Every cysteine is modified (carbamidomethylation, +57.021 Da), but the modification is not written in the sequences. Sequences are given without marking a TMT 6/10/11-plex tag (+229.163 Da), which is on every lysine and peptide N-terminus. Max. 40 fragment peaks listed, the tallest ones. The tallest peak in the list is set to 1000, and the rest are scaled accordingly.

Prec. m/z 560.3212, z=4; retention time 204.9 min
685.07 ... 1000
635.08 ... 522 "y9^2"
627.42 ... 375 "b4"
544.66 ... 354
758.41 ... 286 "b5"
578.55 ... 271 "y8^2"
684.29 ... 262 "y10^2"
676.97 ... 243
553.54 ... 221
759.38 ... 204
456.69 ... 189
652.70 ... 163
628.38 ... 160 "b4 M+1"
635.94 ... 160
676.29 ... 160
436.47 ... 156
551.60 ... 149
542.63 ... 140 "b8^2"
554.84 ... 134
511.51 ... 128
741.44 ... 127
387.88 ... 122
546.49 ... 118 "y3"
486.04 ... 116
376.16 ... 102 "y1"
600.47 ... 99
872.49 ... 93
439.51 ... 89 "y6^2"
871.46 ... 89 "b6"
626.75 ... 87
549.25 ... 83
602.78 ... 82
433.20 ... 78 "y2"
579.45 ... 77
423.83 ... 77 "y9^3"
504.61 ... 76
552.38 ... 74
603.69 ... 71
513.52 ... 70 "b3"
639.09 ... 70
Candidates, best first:
1. LLGNMIVIM(ox)MGHHLGK (likely, 75%)
2. LLGNMIVIMM(ox)GHHLGK (unlikely, 25%)
Positional isomers that this scan does not fully resolve.

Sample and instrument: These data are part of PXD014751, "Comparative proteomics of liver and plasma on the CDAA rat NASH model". Sample organism: Rattus norvegicus. The digestion used trypsin. The mass spectrometer used was Orbitrap Fusion Lumos, with CID as the fragmentation method. Fragment masses are of low resolution, good to about 0.5 m/z.